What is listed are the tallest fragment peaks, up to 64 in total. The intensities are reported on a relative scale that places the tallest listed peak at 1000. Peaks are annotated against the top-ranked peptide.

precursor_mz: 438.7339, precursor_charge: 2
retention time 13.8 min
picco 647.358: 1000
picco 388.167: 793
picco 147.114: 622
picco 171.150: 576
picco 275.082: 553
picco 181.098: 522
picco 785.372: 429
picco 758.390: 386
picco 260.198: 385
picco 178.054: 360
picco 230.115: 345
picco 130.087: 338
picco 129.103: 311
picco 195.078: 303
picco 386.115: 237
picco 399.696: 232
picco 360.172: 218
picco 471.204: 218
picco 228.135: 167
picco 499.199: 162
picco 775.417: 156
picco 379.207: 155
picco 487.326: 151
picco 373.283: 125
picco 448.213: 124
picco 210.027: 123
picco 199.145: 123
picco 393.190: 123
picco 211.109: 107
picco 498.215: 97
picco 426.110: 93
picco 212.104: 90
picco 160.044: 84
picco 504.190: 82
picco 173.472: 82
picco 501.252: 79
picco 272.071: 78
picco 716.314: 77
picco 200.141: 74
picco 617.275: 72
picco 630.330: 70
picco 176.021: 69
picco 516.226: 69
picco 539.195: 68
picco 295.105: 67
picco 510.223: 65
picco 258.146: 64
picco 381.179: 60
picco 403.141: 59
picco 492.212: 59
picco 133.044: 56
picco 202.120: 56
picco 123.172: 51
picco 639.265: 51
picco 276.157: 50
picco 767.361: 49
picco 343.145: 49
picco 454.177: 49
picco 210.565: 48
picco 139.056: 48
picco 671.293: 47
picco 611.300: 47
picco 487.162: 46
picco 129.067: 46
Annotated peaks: 647.358 y5, 388.167 C(+57.02)NI internal, 147.114 y1, 758.390 y6-17, 260.198 y2, 230.115 b2, 130.087 y1-17, 129.103 y1-18, 775.417 y6, 487.326 y4, 373.283 y3, 212.104 b2-18, 504.190 b4, 501.252 C(+57.02)NII internal, 617.275 b5, 630.330 y5-17, 516.226 QC(+57.02)NI internal, 403.141 QC(+57.02)N internal, 133.044 Imm-C(cam), 202.120 a2, 487.162 b4-17
Candidate: TQC(+57.02)NIIK
Confidence in the match: 0.99
Other contenders: none
Modified residues: carbamidomethylation on C3
Chemical formula: C36H65N11O12S
Monoisotopic mass: 875.4535 Da
Error: -0.3 ppm
Explained intensity: 46%
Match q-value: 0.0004
Source protein: Acetylornithine aminotransferase (argD, Q1PX83)
Protein positions: 321-327
Organism: Kuenenia stuttgartiensis
Order taken from the database: none

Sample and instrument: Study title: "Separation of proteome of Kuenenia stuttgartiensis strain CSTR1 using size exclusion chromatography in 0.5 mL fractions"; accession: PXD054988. The sample material stems from Candidatus Kuenenia stuttgartensis. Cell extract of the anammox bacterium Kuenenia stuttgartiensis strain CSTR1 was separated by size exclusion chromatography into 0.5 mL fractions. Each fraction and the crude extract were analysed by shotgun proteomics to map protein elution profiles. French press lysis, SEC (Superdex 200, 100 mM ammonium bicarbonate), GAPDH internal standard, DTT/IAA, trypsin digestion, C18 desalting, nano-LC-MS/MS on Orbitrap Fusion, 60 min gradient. Sample conditions: run type: fraction series; strain: CSTR1; material: cell extract; extract: size exclusion fraction F18 (0.5 mL); fraction: F18. Proteins were subjected to digestion with trypsin. Acquired on Orbitrap Fusion with HCD.